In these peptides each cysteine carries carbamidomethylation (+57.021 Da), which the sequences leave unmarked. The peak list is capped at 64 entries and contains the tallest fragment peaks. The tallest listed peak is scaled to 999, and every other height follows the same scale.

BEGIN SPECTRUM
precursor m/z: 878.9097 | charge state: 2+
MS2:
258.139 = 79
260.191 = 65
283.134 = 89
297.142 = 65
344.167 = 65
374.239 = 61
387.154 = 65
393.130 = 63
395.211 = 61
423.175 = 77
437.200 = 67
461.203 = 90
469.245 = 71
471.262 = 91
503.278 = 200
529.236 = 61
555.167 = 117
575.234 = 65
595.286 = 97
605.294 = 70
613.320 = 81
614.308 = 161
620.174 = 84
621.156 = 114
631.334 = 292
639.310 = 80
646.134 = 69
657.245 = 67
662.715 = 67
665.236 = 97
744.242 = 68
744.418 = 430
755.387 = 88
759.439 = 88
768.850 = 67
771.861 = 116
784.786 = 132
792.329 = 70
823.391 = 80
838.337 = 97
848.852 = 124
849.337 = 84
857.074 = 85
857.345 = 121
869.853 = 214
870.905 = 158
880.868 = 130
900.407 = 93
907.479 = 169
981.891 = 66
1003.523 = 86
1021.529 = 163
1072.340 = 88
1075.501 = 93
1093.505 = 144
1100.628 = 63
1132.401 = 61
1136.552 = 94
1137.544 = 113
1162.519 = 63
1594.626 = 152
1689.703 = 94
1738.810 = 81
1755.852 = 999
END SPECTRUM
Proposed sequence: AQEEYDNYIQENLK (prob. 0.99)
Formula: C76H113N19O29
Monoisotopic mass: 1755.7952 Da
Error: +5.5 ppm
Share of listed intensity explained: 23%
Cleavages seen: 8 of 13
Protein match: Enkurin (Enkur, Q6SP97)
Measured neutral mass: 1755.805 Da
Residues the ladder does not order: A1-Y5, L13-K14
Marked peaks:
mz,ion
744.418,y(6)+
631.334,y(5)+
503.278,y(4)+
907.479,y(7)+
1021.529,y(8)+
614.308,y(5)-NH3+
1136.552,y(9)+
613.320,y(5)-H2O+
260.191,y(2)+
374.239,y(3)+

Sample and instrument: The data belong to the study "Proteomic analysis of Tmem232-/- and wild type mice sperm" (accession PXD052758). Organism(s): Mus musculus. Recorded for this sample: material: sperm from caudal epididymis; time: 8 weeks old; multiplexed genotypes: Tmem232 knockout and wild type. Proteins were subjected to digestion with trypsin. The instrument in this experiment was timsTOF Pro. Fragments with a clear isotope pattern were recalculated as singly charged ions.